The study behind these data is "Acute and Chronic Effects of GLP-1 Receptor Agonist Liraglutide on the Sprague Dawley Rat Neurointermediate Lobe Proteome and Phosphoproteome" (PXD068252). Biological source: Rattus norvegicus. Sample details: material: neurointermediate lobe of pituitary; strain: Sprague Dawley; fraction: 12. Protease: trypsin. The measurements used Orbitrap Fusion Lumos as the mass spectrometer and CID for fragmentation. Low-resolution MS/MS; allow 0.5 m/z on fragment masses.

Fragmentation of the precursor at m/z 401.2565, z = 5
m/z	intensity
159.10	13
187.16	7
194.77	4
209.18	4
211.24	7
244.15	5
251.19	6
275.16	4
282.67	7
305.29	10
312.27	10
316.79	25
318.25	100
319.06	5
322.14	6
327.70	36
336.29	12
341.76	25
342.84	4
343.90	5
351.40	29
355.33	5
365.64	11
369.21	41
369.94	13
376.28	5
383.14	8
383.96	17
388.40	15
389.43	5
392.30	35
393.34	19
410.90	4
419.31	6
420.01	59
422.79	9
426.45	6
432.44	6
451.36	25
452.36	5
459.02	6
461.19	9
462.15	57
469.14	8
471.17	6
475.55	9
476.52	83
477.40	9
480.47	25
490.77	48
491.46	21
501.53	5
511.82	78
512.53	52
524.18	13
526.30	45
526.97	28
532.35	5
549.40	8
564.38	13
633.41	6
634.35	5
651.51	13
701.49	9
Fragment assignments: 451.36 y_1 +K[+304.2071]; 564.38 y_2 +L; 701.49 y_3 +H; 351.40 y_3++; 420.01 y_4++ +H; 476.52 y_5++ +L; 318.25 y_5+++; 511.82 y_6++ +A; 341.76 y_6+++; 633.41 y_8++ +GW; 422.79 y_8+++; 369.21 b_1++ +[+304.2071]-K[+304.2071]; 490.77 b_3++ +GW; 526.30 b_4++ +A; 651.51 b_6++ +LH; 480.47 b_7+++ +H; 159.10 W immonium; 452.36 y_1 13C
Sequence: [+304.2071]-K[+304.2071]GWALHHLK[+304.2071]
Chance of being right: 99%
Alternative assignments: none found
Modified residues: a TMTpro tag on the N-terminus, a TMTpro tag on K1 and a TMTpro tag on K9
Formula: C76[13C]21H155N19[15N]6O19
Cleavages seen: 7 of 8
Observed mass: 2001.246 Da